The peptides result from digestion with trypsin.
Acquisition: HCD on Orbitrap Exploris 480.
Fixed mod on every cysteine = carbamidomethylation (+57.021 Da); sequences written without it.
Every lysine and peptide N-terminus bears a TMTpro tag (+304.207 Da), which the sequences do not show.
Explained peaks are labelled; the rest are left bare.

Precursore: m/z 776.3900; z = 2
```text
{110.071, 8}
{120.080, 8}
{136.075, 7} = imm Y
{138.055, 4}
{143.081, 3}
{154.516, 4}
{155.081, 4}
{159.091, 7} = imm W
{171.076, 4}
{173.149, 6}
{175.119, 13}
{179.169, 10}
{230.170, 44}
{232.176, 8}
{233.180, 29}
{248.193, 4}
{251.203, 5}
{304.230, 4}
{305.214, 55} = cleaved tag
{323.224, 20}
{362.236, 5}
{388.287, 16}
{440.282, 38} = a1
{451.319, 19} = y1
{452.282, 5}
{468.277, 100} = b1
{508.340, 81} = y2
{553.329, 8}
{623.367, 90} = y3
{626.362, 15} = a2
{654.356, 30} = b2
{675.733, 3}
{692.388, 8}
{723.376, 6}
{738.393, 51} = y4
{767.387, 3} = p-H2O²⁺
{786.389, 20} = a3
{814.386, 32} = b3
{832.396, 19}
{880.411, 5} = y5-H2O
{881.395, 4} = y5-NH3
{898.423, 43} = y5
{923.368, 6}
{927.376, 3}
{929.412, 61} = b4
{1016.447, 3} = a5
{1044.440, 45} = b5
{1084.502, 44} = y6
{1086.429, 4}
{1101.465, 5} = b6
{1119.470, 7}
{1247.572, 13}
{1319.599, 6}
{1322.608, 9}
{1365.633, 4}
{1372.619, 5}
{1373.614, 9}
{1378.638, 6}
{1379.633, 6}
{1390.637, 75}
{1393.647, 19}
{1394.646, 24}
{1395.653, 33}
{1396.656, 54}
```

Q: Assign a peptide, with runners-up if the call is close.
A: YWCN(+0.98)DGK (prob. 99%)

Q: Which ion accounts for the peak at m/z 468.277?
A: Peak m/z 468.277 -> b1: the first residue (Y), charge 1+.